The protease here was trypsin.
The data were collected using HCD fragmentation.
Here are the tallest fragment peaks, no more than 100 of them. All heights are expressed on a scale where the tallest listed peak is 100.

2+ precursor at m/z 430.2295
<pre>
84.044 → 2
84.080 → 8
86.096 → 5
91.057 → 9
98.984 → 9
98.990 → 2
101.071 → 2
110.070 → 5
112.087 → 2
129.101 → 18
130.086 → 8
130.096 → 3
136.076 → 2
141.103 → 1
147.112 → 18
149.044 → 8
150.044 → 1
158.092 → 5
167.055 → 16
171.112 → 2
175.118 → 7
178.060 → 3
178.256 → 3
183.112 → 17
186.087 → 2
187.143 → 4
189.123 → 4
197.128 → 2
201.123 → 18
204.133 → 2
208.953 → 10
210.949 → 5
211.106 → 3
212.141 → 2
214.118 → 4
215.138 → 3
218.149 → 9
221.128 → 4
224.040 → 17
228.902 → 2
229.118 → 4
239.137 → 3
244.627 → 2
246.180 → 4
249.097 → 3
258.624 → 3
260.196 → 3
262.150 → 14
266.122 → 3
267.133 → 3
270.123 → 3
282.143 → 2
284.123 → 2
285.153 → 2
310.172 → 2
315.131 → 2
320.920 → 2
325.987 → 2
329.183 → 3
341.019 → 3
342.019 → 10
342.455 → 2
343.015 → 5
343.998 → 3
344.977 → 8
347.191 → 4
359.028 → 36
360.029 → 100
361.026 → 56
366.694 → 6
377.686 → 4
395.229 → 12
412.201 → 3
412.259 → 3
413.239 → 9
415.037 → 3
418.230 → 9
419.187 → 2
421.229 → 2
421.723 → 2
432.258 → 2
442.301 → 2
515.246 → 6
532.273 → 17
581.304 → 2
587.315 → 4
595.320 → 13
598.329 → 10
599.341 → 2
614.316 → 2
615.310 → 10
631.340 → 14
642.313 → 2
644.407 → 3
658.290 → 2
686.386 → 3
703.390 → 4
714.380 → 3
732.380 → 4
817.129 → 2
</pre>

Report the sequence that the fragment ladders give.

The precursor, m/z 430.2295 with charge state 2+, has neutral mass 858.444 Da.

y ions, from the C-terminus, starting at water plus a proton (19.018):
y1 147.112: +128.094 = K
y2 218.149: +71.037 = A
y3 347.191: +129.042 = E
y4 418.230: +71.039 = A
y5 532.273: +114.043 = N
y6 631.340: +99.067 = V
How far from the last y ion to MH+? 228.11 = perhaps D + L/I, or E + V, or M + P (order unknown)

The b series goes from the N-terminus, and its starting value is a proton (1.007):
b2 229.118: +228.111 = perhaps D + L/I, or E + V, or M + P (order unknown)
b(n) 642.313: +413.195 = an unassigned stretch
Step from the final b ion to the whole peptide (MH+ - H2O): 199.13 = perhaps A + K (order unknown)

That gives <gap 228.111>VNAEAK; these steps do not settle the rest.

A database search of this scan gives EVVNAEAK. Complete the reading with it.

- EV: calculated 228.111, observed 228.111
Calculated mass 858.445 Da; observed 858.444 Da.

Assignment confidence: firm, 99%
What each peak is: E-H2O immonium 84.044, K-NH3 immonium 84.080, y1-H2O 129.101, y1-NH3 130.086, y1 147.112, a2 201.123, b2-H2O 211.106, y2 218.149, b2 229.118, b3-H2O 310.172, y3-H2O 329.183, y3 347.191, y4 418.230, precursor-H2O 2+ 421.229, y5-NH3 515.246, y5 532.273, y6-NH3 614.316, y6 631.340, b6 642.313